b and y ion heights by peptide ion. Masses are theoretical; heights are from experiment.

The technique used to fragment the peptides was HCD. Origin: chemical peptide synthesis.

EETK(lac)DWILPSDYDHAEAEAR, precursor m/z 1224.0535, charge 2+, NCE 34
- 175.119 | 27 [y1]
- 246.156 | 20 [y2]
- 446.236 | 13 [y4]
- 646.315 | 9 [y6]
- 675.283 | 13 [b5]
- 783.374 | 57 [y7]
- 861.362 | 14 [b6]
- 1061.465 | 14 [y9]
- 1360.576 | 100 [y12]
- 1473.661 | 38 [y13]
- 1586.745 | 8 [y14]

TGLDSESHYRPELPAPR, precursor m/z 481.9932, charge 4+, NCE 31
- 159.076 | 45 [b2]
- 175.119 | 100 [y1]
- 220.634 | 12 [y4^2+]
- 272.172 | 32 [y2]
- 414.180 | 1 [b8^2+]
- 440.262 | 30 [y4]
- 441.570 | 20 [y11^3+]
- 513.595 | 44 [y13^3+]
- 549.806 | 16 [y9^2+]
- 551.934 | 5 [b15^3+]
- 551.938 | 5 [y14^3+]
- 553.346 | 18 [y5]
- 573.762 | 8 [b10^2+]
- 589.632 | 17 [y15^3+]
- 608.639 | 44 [y16^3+]
- 618.336 | 9 [y10^2+]
- 661.852 | 48 [y11^2+]
- 726.373 | 45 [y12^2+]
- 769.889 | 30 [y13^2+]
- 779.441 | 36 [y7]
- 827.397 | 61 [b15^2+]
- 827.403 | 61 [y14^2+]

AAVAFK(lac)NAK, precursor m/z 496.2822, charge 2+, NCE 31
- 143.081 | 100 [b2]
- 147.113 | 63 [y1]
- 218.150 | 9 [y2]
- 242.150 | 26 [b3]
- 313.187 | 8 [b4]
- 332.193 | 20 [y3]
- 340.192 | 6 [y5^2+]
- 375.711 | 2 [y6^2+]
- 423.229 | 3 [b8^2+]
- 460.764 | 1 [y8^2+]
- 532.309 | 15 [y4]
- 679.377 | 56 [y5]
- 750.414 | 73 [y6]
- 849.483 | 17 [y7]

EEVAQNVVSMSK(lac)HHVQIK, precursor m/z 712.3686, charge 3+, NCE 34
- 147.113 | 84 [y1]
- 244.166 | 19 [y4^2+]
- 259.092 | 100 [b2]
- 260.197 | 23 [y2]
- 388.255 | 21 [y3]
- 487.324 | 22 [y4]
- 624.383 | 27 [y5]
- 633.835 | 46 [y10^2+]
- 683.369 | 56 [y11^2+]
- 732.903 | 15 [y12^2+]
- 761.442 | 36 [y6]
- 789.925 | 36 [y13^2+]
- 853.954 | 14 [y14^2+]
- 889.473 | 23 [y15^2+]
- 956.468 | 15 [b9]
- 961.558 | 19 [y7]
- 1048.590 | 26 [y8]
- 1179.630 | 22 [y9]
- 1266.662 | 72 [y10]
- 1365.731 | 43 [y11]

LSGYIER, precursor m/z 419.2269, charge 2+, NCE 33
- 175.119 | 100 [y1]
- 201.123 | 24 [b2]
- 258.145 | 25 [b3]
- 421.208 | 58 [b4]

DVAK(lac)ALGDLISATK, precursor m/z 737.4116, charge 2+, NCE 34
- 147.113 | 8 [y1]
- 215.103 | 47 [b2]
- 248.160 | 12 [y2]
- 286.140 | 26 [b3]
- 319.198 | 11 [y3]
- 406.230 | 51 [y4]
- 459.269 | 1 [y9^2+]
- 486.256 | 22 [b4]
- 519.314 | 14 [y5]
- 557.293 | 19 [b5]
- 594.845 | 3 [y11^2+]
- 630.364 | 1 [y12^2+]
- 632.398 | 17 [y6]
- 670.377 | 8 [b6]
- 747.425 | 11 [y7]
- 804.446 | 71 [y8]
- 842.425 | 1 [b8]
- 917.530 | 62 [y9]
- 955.509 | 1 [b9]
- 988.567 | 100 [y10]
- 1188.683 | 18 [y11]
- 1259.721 | 14 [y12]

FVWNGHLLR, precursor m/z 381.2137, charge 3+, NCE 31
- 175.119 | 34 [y1]
- 201.147 | 1 [y3^2+]
- 247.144 | 19 [b2]
- 269.677 | 13 [y4^2+]
- 288.203 | 25 [y2]
- 298.187 | 20 [y5^2+]
- 355.209 | 30 [y6^2+]
- 371.177 | 1 [b6^2+]
- 401.287 | 32 [y3]
- 448.248 | 63 [y7^2+]
- 497.783 | 15 [y8^2+]
- 538.346 | 18 [y4]
- 595.367 | 72 [y5]
- 604.288 | 1 [b5]
- 709.410 | 100 [y6]
- 741.347 | 1 [b6]
- 895.490 | 9 [y7]